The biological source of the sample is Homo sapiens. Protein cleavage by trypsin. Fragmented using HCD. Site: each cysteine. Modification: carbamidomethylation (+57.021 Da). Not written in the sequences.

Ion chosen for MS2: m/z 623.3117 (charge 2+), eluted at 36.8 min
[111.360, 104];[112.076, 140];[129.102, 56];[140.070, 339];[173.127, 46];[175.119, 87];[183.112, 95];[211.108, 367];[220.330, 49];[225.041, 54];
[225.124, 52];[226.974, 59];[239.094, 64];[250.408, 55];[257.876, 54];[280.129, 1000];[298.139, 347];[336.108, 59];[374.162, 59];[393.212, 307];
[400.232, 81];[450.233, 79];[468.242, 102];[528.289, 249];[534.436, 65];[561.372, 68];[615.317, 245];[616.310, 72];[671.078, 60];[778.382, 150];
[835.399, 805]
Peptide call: [+42.0106]-PASLGYSGAAGPR (0.99)
Modified residues: acetylation on the N-terminus; Precursor error: -4.9 ppm; Explained intensity: 82%; Source protein: Ubiquitin-like protein 7 (UBL7, Q96S82); Protein's organism: Homo sapiens
Fragment annotation: 112.076: a1+, 140.070: b1+, 175.119: y1+, 183.112: a2+, 211.108: b2+, 280.129: b3-H2O+, 298.139: b3+, 393.212: b4-H2O+, 400.232: y4+, 450.233: b5-H2O+, 468.242: b5+, 528.289: y6+, 615.317: y7+, 778.382: y8+, 835.399: y9+